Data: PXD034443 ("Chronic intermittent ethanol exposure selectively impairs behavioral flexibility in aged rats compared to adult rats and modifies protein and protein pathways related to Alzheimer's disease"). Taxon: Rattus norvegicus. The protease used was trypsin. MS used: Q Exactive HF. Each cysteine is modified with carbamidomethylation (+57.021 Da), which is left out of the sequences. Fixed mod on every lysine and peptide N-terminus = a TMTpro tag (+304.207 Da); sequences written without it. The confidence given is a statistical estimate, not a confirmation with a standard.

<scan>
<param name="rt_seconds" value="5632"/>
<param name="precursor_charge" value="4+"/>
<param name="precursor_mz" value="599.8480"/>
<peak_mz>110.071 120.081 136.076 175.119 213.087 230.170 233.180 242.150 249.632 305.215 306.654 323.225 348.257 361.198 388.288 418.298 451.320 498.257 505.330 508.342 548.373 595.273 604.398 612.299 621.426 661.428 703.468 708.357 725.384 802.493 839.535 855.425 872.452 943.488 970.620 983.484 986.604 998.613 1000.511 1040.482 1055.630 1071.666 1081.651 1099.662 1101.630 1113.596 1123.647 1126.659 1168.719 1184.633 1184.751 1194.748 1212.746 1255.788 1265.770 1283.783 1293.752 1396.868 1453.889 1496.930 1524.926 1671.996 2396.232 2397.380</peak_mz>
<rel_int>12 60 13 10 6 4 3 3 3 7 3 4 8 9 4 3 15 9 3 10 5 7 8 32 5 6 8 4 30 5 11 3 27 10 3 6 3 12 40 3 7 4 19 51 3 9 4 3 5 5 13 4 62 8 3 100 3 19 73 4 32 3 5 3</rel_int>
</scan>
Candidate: MRPLPVTLALGAFLNHWR (confidence 0.99)
PTMs: only the fixed ones
Elemental formula: C106[13C]7H179N29[15N]2O24S
Monoisotopic mass: 2395.3636 Da
Bond coverage: 13 of 17
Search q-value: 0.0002
Annotation:
b9 1283.783
b11 1453.889
b8 1212.746
F immonium 120.081
b7 1099.662
y8 1000.511
b12 1524.926
y4 612.299
y5 725.384
y6 872.452
b7-H2O 1081.651
b10 1396.868
a8 1184.751
b6 998.613
H immonium 110.071
y1 175.119
y7 943.488
y2 361.198
y9 1113.596
y3 498.257
a9 1255.788
whole tag 305.215
y4-NH3 595.273
y8-NH3 983.484
y10 1184.633
b4 802.493
a12 1496.930
a7 1071.666
y5-NH3 708.357
b13 1671.996
y4++ 306.654
b9-H2O 1265.770
y6-NH3 855.425
y3++ 249.632
ALG internal 242.150
a6 970.620